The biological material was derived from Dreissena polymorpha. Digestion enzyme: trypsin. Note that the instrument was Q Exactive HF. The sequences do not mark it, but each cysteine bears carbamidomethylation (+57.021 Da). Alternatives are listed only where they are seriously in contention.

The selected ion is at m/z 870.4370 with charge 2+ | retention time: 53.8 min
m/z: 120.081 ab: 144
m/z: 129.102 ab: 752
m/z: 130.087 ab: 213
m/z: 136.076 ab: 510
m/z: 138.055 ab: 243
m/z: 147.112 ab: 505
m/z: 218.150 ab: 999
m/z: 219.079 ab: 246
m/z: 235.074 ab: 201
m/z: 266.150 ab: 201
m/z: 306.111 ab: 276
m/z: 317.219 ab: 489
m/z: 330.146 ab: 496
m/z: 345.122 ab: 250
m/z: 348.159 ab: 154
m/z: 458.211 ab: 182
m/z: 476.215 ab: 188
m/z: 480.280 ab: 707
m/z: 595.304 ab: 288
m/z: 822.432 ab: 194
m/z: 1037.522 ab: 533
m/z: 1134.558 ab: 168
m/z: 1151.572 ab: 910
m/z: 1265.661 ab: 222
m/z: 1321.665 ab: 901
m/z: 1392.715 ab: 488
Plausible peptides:
1. ISM(+15.99)AGLNSQNLDYVAK (99%)
Mods: oxidation on M3; Monoisotopic mass: 1738.8560 Da; Matched intensity: 90%; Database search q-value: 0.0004; Precursor neutral mass: 1738.859 Da; Residues the ladder does not order: I1-M3, S8-Q9, N10-L11
Ion assignments:
147.112	y1+
218.150	y2+
317.219	y3+
480.280	y4+
595.304	y5+
822.432	y7+
1037.522	y9+
1151.572	y10+
1321.665	y12+
1392.715	y13+
348.159	b3+
476.215	b5+
129.102	y1-H2O+
130.087	y1-NH3+
1134.558	y10-NH3+
330.146	b3-H2O+
458.211	b5-H2O+
219.079	internal M(+15.99)A
235.074	internal SM(+15.99)
306.111	internal SM(+15.99)A
136.076	immonium Y